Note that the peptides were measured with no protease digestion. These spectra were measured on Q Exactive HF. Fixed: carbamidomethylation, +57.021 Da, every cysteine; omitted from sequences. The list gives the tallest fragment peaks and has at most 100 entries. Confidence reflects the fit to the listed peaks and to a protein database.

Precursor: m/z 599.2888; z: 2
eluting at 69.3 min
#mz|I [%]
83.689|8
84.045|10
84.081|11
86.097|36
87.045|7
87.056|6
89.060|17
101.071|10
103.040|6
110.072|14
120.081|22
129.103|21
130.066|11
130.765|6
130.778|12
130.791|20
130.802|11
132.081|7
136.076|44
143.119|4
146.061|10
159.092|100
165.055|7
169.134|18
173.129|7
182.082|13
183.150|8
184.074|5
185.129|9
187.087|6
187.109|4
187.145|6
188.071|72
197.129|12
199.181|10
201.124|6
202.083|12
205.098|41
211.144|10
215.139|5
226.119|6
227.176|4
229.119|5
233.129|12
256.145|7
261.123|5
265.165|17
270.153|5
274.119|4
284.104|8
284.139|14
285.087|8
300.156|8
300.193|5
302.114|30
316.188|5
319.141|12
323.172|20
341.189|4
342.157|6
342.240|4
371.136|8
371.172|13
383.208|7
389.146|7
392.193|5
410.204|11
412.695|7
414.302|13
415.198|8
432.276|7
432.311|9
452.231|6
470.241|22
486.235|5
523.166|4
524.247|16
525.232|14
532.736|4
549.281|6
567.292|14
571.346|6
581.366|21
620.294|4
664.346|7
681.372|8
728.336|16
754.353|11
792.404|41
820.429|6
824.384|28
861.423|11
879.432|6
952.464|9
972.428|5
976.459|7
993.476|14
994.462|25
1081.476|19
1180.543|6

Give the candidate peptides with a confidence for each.
VPWSPPQSNW
Posterior probability: 98%
Other contenders: n/a

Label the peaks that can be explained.
ion	m/z
Imm-W	159.092
b7	792.404
y1	205.098
y2-NH3	302.114
b4	470.241
PPQ internal	323.172
y9-NH3	1081.476
a2	169.134
y6	728.336
PPQSN internal	524.247
b5	567.292
b9	993.476
PWS internal	371.172
b2	197.129
y2	319.141
SPPQ internal	410.204
b8-H2O	861.423
Imm-Q	101.071
Imm-Q-NH3	84.045
y3-NH3	389.146
b6	664.346
b9-NH3	976.459
b3	383.208
b8	879.432
Imm-N	87.056
b4-H2O	452.231
b5-H2O	549.281
y1-H2O	187.087

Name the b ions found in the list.
b2, b3, b4, b5, b6, b7, b8 and b9.

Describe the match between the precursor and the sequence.
Theory gives m/z 599.2880; the error is then +1.3 ppm.